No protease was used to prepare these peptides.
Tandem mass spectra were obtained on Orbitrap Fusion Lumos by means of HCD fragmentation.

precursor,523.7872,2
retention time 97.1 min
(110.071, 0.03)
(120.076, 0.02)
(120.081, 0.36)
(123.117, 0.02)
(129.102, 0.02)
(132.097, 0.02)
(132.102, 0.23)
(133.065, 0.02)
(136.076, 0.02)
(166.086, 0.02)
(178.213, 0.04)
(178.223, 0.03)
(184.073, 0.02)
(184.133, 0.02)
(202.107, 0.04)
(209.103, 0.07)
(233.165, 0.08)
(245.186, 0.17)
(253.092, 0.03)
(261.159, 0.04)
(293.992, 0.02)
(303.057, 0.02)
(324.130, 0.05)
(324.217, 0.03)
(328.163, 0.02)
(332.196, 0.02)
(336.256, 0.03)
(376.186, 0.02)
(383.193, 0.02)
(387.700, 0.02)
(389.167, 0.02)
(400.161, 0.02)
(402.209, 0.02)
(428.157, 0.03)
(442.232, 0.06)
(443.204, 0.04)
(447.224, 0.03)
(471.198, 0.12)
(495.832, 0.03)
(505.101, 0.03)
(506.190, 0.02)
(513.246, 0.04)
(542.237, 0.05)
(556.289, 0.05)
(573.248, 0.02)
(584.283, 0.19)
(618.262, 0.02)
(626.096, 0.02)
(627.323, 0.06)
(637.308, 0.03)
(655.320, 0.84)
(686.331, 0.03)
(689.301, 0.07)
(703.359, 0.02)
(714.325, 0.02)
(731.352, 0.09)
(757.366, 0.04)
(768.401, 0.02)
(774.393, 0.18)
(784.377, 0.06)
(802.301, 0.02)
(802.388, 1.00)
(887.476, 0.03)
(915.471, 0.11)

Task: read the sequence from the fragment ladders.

Precursor m/z 523.7872 at 2+ works out to 1045.560 Da neutral mass.

b ladder from the N-terminus, baseline proton = 1.007:
b2 209.103: +208.096 = a gap that could be A + H
b3 324.130: +115.027 = D
b4 471.198: +147.068 = F
b5 584.283: +113.085 = L/I
b6 655.320: +71.037 = A
b7 802.388: +147.068 = F
b8 915.471: +113.083 = L/I
Mass difference, last b ion to MH+ minus H2O: 113.09 = L/I

The steps fix [208.096 Da]DFLAFLL, where a mass stands for residues that they leave open. L = Leu or Ile.

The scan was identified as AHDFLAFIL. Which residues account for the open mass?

208.096 = AH (calculated 208.096)
Whole peptide: calculated 1045.560 Da, measured 1045.560.

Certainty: very high
Identified fragments:
ion	m/z
imm(H)	110.071
imm(F)	120.081
y1	132.102
b2	209.103
internal FL-CO	233.165
y2	245.186
internal HD	253.092
internal FL	261.159
b3	324.130
b6++	328.163
internal FLA	332.196
internal DFL	376.186
internal HDF	400.161
a4	443.204
internal DFLA	447.224
b4	471.198
internal HDFL	513.246
a5	556.289
b5	584.283
a6	627.323
b6-H2O	637.308
b6	655.320
a7	774.393
b7-H2O	784.377
b7	802.388
a8	887.476
b8	915.471